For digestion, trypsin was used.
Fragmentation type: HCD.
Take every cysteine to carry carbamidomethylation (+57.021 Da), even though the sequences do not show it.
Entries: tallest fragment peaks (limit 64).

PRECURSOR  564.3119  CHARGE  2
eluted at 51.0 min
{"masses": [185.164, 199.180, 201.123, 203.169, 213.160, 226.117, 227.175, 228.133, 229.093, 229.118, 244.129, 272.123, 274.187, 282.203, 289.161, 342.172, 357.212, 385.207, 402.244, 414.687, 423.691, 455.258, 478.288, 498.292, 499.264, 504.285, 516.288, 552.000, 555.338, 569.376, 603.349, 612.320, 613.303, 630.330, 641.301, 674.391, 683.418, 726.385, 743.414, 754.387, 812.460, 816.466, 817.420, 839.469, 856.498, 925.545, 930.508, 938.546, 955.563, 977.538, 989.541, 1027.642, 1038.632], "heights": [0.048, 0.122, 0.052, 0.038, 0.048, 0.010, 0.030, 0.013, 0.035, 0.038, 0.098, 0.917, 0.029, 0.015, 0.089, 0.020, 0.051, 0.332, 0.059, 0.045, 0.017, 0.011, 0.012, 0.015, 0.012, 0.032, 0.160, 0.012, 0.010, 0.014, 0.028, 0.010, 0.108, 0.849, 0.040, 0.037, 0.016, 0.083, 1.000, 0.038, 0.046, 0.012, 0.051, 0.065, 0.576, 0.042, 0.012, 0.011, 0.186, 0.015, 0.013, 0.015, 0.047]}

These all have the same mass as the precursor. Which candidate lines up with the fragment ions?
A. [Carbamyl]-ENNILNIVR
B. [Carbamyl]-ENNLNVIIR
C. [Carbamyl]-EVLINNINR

C, peptide [Carbamyl]-EVLINNINR.

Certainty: near certain
What each peak is:
743.414  y6
272.123  b2
630.330  y5
856.498  y7
385.207  b3
955.563  y8
516.288  y4
199.180  int LI-CO
613.303  y5-NH3
244.129  a2
289.161  y2
726.385  b6
839.469  b7
402.244  y3
357.212  a3
213.160  int VL
185.164  int VL-CO
229.093  int NN
227.175  int LI
498.292  b4
228.133  int IN
499.264  y4-NH3
478.288  y8^2
938.546  y8-NH3
455.258  int LINN